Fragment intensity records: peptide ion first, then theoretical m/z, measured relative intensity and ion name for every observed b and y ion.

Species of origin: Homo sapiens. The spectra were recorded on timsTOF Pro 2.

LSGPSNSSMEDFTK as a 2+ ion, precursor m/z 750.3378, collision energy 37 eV
395.229;65.1 = y3
510.256;100.0 = y4
639.298;33.3 = y5
857.371;64.4 = y7
944.403;42.6 = y8
1058.446;78.3 = y9
1145.478;86.8 = y10

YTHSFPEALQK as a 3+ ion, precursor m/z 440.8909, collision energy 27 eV
275.171;57.1 = y2
388.255;75.3 = y3
402.177;47.8 = b3
459.293;62.1 = y4
489.209;100.0 = b4
588.335;55.5 = y5
636.278;35.2 = b5
685.388;47.2 = y6
733.330;57.7 = b6
862.373;48.9 = b7
933.410;52.2 = b8

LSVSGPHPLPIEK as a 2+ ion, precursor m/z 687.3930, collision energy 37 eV
486.292;56.3 = y4
541.298;60.5 = b6
678.357;63.5 = b7
696.429;100.0 = y6
833.488;58.7 = y7
888.494;46.7 = b9
930.541;44.9 = y8
985.547;37.7 = b10
987.562;35.9 = y9
1074.594;55.1 = y10
1098.631;40.1 = b11
1173.663;12.6 = y11
1227.673;26.3 = b12

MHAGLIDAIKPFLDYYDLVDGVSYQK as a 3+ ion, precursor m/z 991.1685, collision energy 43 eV
340.144;32.6 = b3
510.249;58.4 = b5
623.333;64.6 = b6
681.357;27.0 = y6
761.908;100.0 = b14^2
796.384;43.8 = y7
809.397;48.3 = b8
895.452;44.4 = y8
924.971;57.9 = b16^2
961.465;64.1 = y16^2
982.485;12.9 = b17^2
1008.536;47.8 = y9
1039.027;33.7 = b18^2
1050.576;43.3 = b10
1175.086;36.5 = y20^2
1286.626;42.1 = y11
1352.199;35.4 = y24^2
1564.717;69.7 = y13

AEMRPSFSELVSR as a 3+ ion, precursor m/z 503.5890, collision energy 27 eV
345.693;76.1 = y6^2
410.195;39.8 = b7^2
474.303;47.8 = y4
603.346;40.3 = y5
654.840;57.7 = y11^2
672.313;23.9 = b6
690.378;44.8 = y6
719.361;63.7 = y12^2
819.382;100.0 = b7
837.446;47.3 = y7
906.414;32.8 = b8
1021.531;25.4 = y9
1035.456;25.4 = b9
1148.541;35.3 = b10

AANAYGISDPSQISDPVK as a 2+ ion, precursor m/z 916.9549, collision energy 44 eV
491.225;57.3 = b5
545.293;74.4 = y5
658.377;59.8 = y6
661.330;43.6 = b7
863.389;100.0 = b9
970.520;92.3 = y9
1085.547;30.8 = y10
1172.579;79.5 = y11
1342.685;43.6 = y13

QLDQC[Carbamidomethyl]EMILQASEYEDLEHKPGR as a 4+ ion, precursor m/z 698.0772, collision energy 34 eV
242.150;58.0 = b2
329.193;36.0 = y3
362.198;70.0 = y6^2
418.741;69.0 = y7^2
457.288;45.0 = y4
476.254;40.0 = y8^2
594.347;61.5 = y5
622.307;57.0 = y10^2
686.828;45.5 = y11^2
723.390;55.5 = y6
730.344;63.5 = y12^2
765.863;85.0 = y13^2
774.309;94.5 = b6
829.892;100.0 = y14^2
836.474;56.0 = y7
886.434;61.5 = y15^2
905.349;80.0 = b7
942.976;79.0 = y16^2
951.501;34.0 = y8
1080.543;71.5 = y9
1530.718;24.5 = y13

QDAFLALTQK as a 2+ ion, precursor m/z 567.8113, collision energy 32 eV
315.130;54.6 = b3
376.219;77.3 = y3
462.198;36.1 = b4
489.303;100.0 = y4
560.340;93.3 = y5
673.424;60.8 = y6
820.493;48.5 = y7
891.530;38.1 = y8
1006.557;23.7 = y9

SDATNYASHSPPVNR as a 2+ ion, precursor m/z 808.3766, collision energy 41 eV
274.103;34.5 = b3
375.151;66.0 = b4
582.336;100.0 = y5
669.368;36.9 = y6
806.427;35.0 = y7
810.326;26.1 = b8
893.459;46.3 = y8
1127.559;27.6 = y10

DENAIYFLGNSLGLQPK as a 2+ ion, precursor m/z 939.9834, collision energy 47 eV
359.120;27.0 = b3
430.157;72.1 = b4
542.330;55.8 = y5
543.241;100.0 = b5
655.414;49.8 = y6
706.304;18.6 = b6
742.446;47.0 = y7
853.373;15.3 = b7
856.489;33.0 = y8
913.510;69.8 = y9
966.457;29.8 = b8
1026.594;25.1 = y10
1137.521;24.6 = b10
1173.663;54.9 = y11
1336.726;4.2 = y12
1449.810;46.5 = y13

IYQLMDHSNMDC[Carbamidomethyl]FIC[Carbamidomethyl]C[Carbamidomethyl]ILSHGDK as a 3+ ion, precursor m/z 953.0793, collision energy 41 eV
277.155;49.2 = b2
319.161;62.0 = y3
405.213;56.7 = b3
456.220;66.8 = y4
465.229;93.1 = y8^2
518.297;42.2 = b4
543.252;44.9 = y5
545.244;86.6 = y9^2
551.753;60.4 = b9^2
601.786;69.5 = y10^2
649.338;66.8 = b5
656.336;82.9 = y6
675.321;95.7 = y11^2
754.802;56.2 = b12^2
755.336;69.5 = y12^2
764.365;49.7 = b6
769.420;78.6 = y7
828.336;49.2 = b13^2
901.424;40.1 = b7
929.451;30.0 = y8
935.391;52.9 = y15^2
964.894;35.3 = b15^2
1044.909;66.3 = b16^2
1089.482;32.6 = y9
1102.499;39.6 = b9
1104.950;60.4 = y18^2
1170.470;100.0 = y19^2
1202.566;40.6 = y10
1227.012;64.2 = y20^2
1233.539;31.0 = b10
1270.038;83.9 = b20^2
1291.042;40.1 = y21^2
1298.549;30.0 = b21^2
1348.566;26.2 = b11
1349.634;34.2 = y11
1372.573;91.5 = y22^2
1509.665;61.0 = y12

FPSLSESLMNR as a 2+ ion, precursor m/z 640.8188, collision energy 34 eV
445.245;62.5 = b4
533.286;63.9 = y4
620.318;56.9 = y5
661.319;56.2 = b6
748.351;6.9 = b7
749.361;96.5 = y6
836.393;100.0 = y7
949.477;84.7 = y8
1036.509;65.3 = y9

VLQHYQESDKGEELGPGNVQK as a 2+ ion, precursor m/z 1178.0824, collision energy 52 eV
374.240;50.7 = y3
478.277;51.5 = b4
641.341;100.0 = b5
642.357;45.7 = y6
699.378;58.7 = y7
769.399;43.5 = b6
812.462;47.1 = y8
898.442;44.2 = b7
941.505;52.9 = y9
985.474;61.6 = b8
1100.501;28.3 = b9
1255.664;43.5 = y12
1414.660;52.9 = b12

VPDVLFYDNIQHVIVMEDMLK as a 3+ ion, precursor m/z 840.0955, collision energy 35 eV
312.155;68.4 = b3
671.376;81.3 = b6
721.359;96.8 = b12^2
827.435;73.5 = b14^2
865.416;68.4 = y7
924.455;49.0 = y15^2
949.467;53.6 = b8
978.500;54.2 = y8
997.989;45.8 = y16^2
1064.525;82.6 = b18^2
1077.568;100.0 = y9
1104.066;70.3 = y18^2
1342.686;5.8 = y11